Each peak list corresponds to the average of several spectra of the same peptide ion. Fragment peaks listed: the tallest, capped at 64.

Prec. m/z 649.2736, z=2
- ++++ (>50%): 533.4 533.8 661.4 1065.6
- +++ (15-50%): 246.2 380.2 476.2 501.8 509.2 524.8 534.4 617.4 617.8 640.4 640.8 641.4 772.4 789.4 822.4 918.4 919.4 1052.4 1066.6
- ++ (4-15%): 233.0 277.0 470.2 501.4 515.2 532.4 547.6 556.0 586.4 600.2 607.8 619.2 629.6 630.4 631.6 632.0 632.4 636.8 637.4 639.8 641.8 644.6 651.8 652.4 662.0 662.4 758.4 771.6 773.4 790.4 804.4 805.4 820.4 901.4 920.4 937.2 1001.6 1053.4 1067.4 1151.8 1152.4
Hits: {"TMM[Oxidation]EQNADDVK": 0.99}
Modified residues: oxidation on M3; Elemental formula: C50H84N14O22S2; Monoisotopic mass: 1296.5326 Da; Share of listed intensity explained: 49%; Backbone bonds with an ion: 6 of 10; Protein's organism: Danio rerio; Order not fixed by the main ion series: T1-M2, N6-A7, V10-K11
What each peak is: 246.2: y(2), 476.2: y(4), 661.4: y(6), 789.4: y(7), 918.4: y(8), 1065.6: y(9), 533.4: y(9)²⁺, 233.0: b(2), 380.2: b(3), 509.2: b(4), 637.4: b(5), 822.4: b(7), 1052.4: b(9), 772.4: y(7)-NH3, 901.4: y(8)-NH3, 619.2: b(5)-H2O, 804.4: b(7)-H2O, 640.4: p-H2O²⁺, 773.4: y(7)-NH3 iso1, 790.4: y(7) iso1, 1053.4: b(9) iso1, 1066.6: y(9) iso1

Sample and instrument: Taxonomy: Danio rerio. Frag. method: CID. Fragment tolerance: 0.5 m/z.